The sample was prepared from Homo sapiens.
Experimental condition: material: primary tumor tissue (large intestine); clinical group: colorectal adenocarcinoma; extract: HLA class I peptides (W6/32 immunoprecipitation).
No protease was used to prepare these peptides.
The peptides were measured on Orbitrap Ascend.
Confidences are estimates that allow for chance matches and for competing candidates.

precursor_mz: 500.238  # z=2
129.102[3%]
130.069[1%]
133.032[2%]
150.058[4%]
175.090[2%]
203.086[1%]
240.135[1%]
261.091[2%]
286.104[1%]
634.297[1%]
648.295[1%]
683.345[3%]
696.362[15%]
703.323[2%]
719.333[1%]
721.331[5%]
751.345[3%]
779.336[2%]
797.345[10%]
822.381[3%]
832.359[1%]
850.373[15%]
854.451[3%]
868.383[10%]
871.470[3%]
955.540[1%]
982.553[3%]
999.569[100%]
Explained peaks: y1 +M (150.058), y6 (696.362), b7 (751.345), b3-H2O (286.104)
Assignment: TSDPGRHVM (90%)
Mods: none
Calculated mass: 998.4604 Da
Intensity explained: 11%
Bonds covered: 3 of 8
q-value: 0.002
Protein: Regulator of microtubule dynamics protein 3 (RMDN3, Q96TC7)
Location: 56-64
Precursor neutral mass: 998.461 Da
Looks chimeric with: MASRTSSEM/2 at m/z 500.22, with b2 (203.086), b6 (634.297), b7 (721.331), y7 (797.345), b8 (850.373), y8 (868.383)